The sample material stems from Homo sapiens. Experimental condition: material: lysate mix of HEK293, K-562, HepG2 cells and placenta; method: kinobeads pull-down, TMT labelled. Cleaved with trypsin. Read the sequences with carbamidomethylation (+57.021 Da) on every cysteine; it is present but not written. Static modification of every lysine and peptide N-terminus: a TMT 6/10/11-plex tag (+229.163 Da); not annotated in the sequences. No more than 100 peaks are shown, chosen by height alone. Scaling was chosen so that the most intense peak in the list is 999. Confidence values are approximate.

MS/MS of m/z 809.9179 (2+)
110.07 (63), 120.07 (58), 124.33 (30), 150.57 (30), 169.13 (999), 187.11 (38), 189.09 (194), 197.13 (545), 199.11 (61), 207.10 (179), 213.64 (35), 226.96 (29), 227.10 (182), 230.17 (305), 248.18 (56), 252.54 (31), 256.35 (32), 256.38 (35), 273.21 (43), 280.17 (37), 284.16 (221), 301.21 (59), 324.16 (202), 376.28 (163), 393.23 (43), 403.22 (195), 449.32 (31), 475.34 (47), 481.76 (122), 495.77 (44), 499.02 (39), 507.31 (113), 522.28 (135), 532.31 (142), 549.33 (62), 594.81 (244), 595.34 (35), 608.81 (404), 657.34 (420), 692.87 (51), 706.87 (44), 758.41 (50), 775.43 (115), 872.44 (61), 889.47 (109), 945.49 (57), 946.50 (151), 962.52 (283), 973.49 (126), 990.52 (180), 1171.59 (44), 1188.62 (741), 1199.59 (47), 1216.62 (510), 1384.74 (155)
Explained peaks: y1 at 120.07, y2 at 207.10, y4 at 403.22, b1 at 393.23, b2 at 549.33, b4 at 775.43, b5 at 889.47, b6 at 990.52, b6++ at 495.77, b8 at 1216.62, b8++ at 608.81, b9++ at 657.34, b10++ at 706.87, y2-H2O at 189.09, b2-NH3 at 532.31, b4-NH3 at 758.41, b5-NH3 at 872.44, b6-NH3 at 973.49, b8-NH3 at 1199.59, a6 at 962.52, a8 at 1188.62, int PVS at 284.16, int PEP at 324.16, cleaved tag at 230.17
Peptide candidates:
#1 YRPENTPEPVST, 99%
Elemental formula: C68[13C]4H112N17[15N]O24 | Monoisotopic mass: 1617.8201 Da | Error: +0.7 ppm | Share of listed intensity explained: 56% | Bonds covered: 9 of 11 | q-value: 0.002 | From protein: Tyrosine-protein kinase Yes (YES1, P07947) | Species: Homo sapiens | Stretches of unproven order: P3-E4, P7-E8